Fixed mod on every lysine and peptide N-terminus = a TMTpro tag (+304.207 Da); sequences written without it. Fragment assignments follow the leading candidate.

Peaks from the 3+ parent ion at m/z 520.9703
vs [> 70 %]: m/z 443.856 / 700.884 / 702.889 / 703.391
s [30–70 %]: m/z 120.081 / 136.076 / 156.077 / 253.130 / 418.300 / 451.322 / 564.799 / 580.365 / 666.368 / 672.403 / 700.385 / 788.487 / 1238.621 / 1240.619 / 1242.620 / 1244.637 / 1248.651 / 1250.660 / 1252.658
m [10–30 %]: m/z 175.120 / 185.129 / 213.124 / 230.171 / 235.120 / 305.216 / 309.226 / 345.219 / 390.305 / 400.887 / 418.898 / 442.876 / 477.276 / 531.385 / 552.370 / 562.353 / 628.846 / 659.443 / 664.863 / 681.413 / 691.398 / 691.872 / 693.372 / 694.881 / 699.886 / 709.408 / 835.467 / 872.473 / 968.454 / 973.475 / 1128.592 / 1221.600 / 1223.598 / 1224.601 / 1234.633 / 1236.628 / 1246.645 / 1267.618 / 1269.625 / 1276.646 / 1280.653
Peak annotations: imm Y = 136.076; intact tag = 305.216; b3++ = 345.219; a1 = 390.305; b1 = 418.300; y1 = 451.322; y2-H2O = 562.353; y2 = 580.365; b3-NH3 = 672.403; y3-H2O = 691.398; y3 = 709.408; b4-NH3 = 835.467; y4 = 872.473
Best hit: LRDYEEK (confidence 0.98)
Molecular formula: C57[13C]14H115N13[15N]4O21 | Theoretical neutral mass: 1559.8805 Da | Mass error: +5.5 ppm | Explained intensity: 19% | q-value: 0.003 | From protein: Protein Hook homolog 1 (Hook1, Q8BIL5) | Residues: 657-663 | Organism: Mus musculus | Order taken from the database: R2-D3

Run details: The sample was prepared from Mus musculus. Proteins were digested with trypsin. The fragmentation method was HCD, and the measurements were made on Orbitrap Exploris 480.